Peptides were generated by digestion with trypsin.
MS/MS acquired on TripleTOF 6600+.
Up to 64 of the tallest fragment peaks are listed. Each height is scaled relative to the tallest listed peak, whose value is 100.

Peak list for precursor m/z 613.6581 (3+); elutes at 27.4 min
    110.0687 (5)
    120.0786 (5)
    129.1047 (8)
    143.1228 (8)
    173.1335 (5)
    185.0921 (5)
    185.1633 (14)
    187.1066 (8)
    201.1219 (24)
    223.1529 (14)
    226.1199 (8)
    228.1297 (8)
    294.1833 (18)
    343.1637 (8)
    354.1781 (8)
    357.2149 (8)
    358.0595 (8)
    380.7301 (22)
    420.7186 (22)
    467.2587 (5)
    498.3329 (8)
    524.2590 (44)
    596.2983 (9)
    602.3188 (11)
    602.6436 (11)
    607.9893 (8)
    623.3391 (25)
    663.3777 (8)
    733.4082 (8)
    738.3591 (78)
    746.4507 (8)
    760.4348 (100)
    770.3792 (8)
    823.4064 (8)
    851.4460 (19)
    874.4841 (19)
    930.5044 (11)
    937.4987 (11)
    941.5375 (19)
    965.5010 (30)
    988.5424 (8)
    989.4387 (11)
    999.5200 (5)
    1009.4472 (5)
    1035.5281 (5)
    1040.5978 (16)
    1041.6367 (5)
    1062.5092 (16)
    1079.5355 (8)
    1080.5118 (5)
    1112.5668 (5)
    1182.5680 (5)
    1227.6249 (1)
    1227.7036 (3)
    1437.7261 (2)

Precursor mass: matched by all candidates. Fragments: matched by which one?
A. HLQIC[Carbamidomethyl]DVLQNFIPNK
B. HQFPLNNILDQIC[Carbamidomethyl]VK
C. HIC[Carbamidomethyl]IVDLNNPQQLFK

Option C. How many b and y ions match? 1 for A, 3 for B and 10 for C.

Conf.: 0.99
Identified fragments:
294.1833 → y2
663.3777 → y5
760.4348 → y6
874.4841 → y7
524.2590 → b4
623.3391 → b5
738.3591 → b6
851.4460 → b7
965.5010 → b8
1079.5355 → b9
1062.5092 → b9-17
223.1529 → a2
937.4987 → a8
607.9893 → parent-17^3+
226.1199 → internal PQ
343.1637 → internal DLN
354.1781 → internal PQQ
110.0687 → immonium H
120.0786 → immonium F